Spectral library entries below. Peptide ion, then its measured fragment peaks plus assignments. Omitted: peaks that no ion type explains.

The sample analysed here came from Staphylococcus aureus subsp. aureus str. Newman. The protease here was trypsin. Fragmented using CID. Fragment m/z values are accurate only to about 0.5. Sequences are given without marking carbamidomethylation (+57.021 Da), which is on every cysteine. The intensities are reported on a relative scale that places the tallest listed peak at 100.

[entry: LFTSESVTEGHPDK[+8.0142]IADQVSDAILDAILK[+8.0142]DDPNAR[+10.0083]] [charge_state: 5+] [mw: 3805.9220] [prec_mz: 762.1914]
m/z  height  assignment
467.22  43  y4
829.60  28  y15++
873.21  100  y16++
922.66  28  y17++
986.79  30  y18++
Chance of being right: 0.99

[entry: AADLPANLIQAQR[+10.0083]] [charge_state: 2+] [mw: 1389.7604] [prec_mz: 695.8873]
m/z  height  assignment
258.12  10  b3
313.29  4  y2
343.27  11  a4
371.31  10  b4
384.30  8  y3
468.37  1  b5
495.44  2  y4-NH3
510.90  38  y9++
512.38  25  y4
539.42  3  b6
567.37  10  y10++
625.47  15  y5
635.43  3  b7-H2O
653.52  2  b7
687.18  6  precursor-H2O++
738.58  7  y6
748.61  3  b8-H2O
749.49  6  b8-NH3
766.60  8  b8
852.59  10  y7
862.60  5  b9-NH3
879.61  15  b9
923.74  5  y8
1003.74  6  y9-NH3
1007.67  11  b10
1020.72  100  y9
1021.56  4  y9 isotope
1078.82  4  b11
1206.91  5  b12
Chance of being right: 0.99

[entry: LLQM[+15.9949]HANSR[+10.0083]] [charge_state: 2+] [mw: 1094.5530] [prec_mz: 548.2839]
m/z  height  assignment
199.22  8  a2
227.13  6  b2
272.21  3  y2
355.23  10  b3
386.24  12  y3
426.42  66  y7-H2O++
435.24  18  y7++
457.26  22  y4
458.31  4  y4 isotope
484.32  3  b4-H2O
491.78  25  y8++
502.39  6  b4
539.07  100  precursor-H2O++
594.32  24  y5
639.37  8  b5
710.42  5  b6
741.38  23  y6
824.50  3  b7
852.43  5  y7-NH3
869.43  26  y7
870.41  3  y7 isotope
Chance of being right: 0.99

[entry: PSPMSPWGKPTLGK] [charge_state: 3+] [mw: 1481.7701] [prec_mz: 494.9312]
m/z  height  assignment
185.04  5  b2
433.64  23  y12+++
482.38  2  b5-H2O
515.40  3  y5
535.90  5  y10++
601.51  4  y11++
649.99  100  y12++
693.34  13  y13++
700.45  2  y7
Chance of being right: 0.99